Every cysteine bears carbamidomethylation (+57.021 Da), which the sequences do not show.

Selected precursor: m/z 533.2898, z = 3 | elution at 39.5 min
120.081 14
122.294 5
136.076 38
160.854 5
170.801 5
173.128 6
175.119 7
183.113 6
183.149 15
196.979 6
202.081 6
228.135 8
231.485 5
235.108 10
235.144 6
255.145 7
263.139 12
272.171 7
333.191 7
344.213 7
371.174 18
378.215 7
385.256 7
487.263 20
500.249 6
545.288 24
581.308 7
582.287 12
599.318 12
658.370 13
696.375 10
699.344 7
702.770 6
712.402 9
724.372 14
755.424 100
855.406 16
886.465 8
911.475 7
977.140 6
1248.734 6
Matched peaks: y(1) +R at 175.119, y(2) +P at 272.171, y(3) +L at 385.256, y(4) +C at 545.288, y(5) +I at 658.370, y(6) +P at 755.424, y(6)++ at 378.215, y(7) +M at 886.465, b(6) at 599.318, b(7) +I at 712.402, y(2)-NH3 at 255.145, b(6)-H2O at 581.308, b(6)-NH3 at 582.287, int(NS) at 202.081, int(IN) at 228.135, int(PIC) at 371.174
Best match: VAINSNIMPICLPR
Estimated confidence: 99%
Modifications: only the fixed ones | Calculated monoisotopic mass: 1596.8480 Da | Mass error: -0.3 ppm | Explained intensity: 51% | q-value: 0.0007

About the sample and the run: Digest: trypsin. The mass spectrometer was Q Exactive.